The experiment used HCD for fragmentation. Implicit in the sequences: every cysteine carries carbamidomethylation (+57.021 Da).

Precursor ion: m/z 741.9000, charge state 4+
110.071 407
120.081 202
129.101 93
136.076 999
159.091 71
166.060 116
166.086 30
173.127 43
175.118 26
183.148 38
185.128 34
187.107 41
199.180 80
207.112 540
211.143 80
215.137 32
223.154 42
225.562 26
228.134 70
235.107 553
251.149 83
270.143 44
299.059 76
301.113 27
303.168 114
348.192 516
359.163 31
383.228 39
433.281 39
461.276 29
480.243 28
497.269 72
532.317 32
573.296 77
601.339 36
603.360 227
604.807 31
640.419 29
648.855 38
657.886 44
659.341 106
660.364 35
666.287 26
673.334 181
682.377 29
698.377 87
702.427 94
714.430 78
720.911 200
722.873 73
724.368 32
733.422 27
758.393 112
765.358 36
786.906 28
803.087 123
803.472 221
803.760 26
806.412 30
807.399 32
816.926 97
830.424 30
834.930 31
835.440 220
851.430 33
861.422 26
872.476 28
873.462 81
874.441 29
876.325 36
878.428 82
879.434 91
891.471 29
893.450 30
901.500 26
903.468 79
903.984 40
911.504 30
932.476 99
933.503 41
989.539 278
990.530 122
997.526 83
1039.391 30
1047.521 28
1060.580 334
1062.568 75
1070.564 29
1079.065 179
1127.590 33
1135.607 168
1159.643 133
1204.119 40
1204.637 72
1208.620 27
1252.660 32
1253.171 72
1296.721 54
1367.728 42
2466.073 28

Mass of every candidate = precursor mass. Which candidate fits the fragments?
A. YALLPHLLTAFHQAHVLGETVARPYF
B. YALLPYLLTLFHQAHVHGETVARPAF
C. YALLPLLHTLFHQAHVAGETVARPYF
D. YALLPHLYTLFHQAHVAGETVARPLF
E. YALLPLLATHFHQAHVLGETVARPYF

Option D. The b and y ions that match come to 10 for A, 8 for B, 8 for C, 23 for D and 8 for E.

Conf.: secure, 99%
Peak labels: 110.071 -> immonium H, 120.081 -> immonium F, 136.076 -> immonium Y, 166.086 -> y1, 183.148 -> internal LP-CO, 185.128 -> internal AL, 207.112 -> a2, 211.143 -> internal LP, 215.137 -> internal TL, 223.154 -> internal HL-CO, 228.134 -> internal VAG, 235.107 -> b2, 251.149 -> internal HL, 348.192 -> b3, 433.281 -> a4, 461.276 -> b4, 532.317 -> y4, 603.360 -> y5, 648.855 -> y12++, 702.427 -> y6, 803.087 -> y21+++, 803.472 -> y7, 816.926 -> y15++, 835.440 -> y22+++, 903.468 -> b15++, 989.539 -> y9, 997.526 -> y18++, 1060.580 -> y10, 1070.564 -> y19-NH3++, 1079.065 -> y19++, 1135.607 -> y20++, 1159.643 -> y11, 1204.119 -> y21++, 1208.620 -> b22-NH3++, 1252.660 -> y22++, 1253.171 -> y22++ M+1, 1296.721 -> y12, 1367.728 -> y13